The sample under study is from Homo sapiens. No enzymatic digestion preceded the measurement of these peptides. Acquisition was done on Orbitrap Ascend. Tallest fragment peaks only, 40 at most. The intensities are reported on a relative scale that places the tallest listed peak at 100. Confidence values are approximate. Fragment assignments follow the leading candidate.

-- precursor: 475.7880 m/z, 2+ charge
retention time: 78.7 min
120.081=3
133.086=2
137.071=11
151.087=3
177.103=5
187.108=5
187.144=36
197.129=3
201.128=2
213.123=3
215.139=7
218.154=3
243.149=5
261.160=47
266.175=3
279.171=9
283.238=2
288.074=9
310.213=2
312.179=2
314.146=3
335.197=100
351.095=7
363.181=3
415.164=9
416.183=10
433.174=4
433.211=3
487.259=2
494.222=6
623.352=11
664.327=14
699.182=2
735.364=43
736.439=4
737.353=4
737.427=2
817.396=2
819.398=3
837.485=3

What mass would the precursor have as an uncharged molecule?
That works out to 949.561 Da: (m/z − 1.00728) × 2.

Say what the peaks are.
314.146: y3 +HSA, 623.352: y6 +PVL, 312.179: y6^2+, 736.439: y7 +L, 837.485: y8 +T, 215.139: b2 +IT, 197.129: b2-H2O, 310.213: b3-H2O, 187.144: a2

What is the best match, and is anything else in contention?
ITLPVLHSA [98%]
Likely interfering peptide: TLAGIMGMR, charge 2, m/z 475.25; its peaks: 363.181: y3, 494.222: y4, 664.327: y6, 735.364: y7